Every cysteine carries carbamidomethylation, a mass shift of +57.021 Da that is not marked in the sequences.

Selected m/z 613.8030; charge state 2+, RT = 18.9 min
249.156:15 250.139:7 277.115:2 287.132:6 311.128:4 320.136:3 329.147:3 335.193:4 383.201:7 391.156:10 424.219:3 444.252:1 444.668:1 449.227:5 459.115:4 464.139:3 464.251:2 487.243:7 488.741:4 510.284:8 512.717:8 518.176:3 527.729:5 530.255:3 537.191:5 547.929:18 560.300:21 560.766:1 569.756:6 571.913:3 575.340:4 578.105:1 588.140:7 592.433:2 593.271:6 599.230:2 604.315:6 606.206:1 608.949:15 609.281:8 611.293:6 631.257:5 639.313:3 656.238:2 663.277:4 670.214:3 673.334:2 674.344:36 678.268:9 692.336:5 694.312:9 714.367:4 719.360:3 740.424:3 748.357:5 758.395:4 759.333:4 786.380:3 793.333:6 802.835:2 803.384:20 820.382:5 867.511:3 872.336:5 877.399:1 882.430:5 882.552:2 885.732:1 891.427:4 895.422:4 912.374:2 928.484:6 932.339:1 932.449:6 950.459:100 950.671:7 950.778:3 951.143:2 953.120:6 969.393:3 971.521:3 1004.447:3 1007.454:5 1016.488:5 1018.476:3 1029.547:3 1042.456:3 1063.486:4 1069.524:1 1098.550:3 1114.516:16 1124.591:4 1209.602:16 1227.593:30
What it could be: {"LYFENPQSTK": 0.99}
PTMs: none; Calculated monoisotopic mass: 1225.5979 Da; Precursor error: -5.3 ppm; Matched intensity: 35%; Protein match: PCI domain-containing protein (PDIGIT_LOCUS12183, A0A9W4UPF7); Residues: 48-57; Neutral mass: 1225.591 Da; Residues the ladder does not order: L1-Y2, P6-Q7, S8-K10
Ion assignments: a2 = 249.156 | y3 = 335.193 | internal FEN = 391.156 | b3 = 424.219 | y5 = 560.300 | y6 = 674.344 | y7 = 803.384 | y8-H2O = 932.449 | y8 = 950.459 | b9-NH3 = 1063.486

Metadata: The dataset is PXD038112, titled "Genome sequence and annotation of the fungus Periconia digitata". The sample was prepared from Periconia digitata. The digestion used trypsin. Instrument used: timsTOF Pro.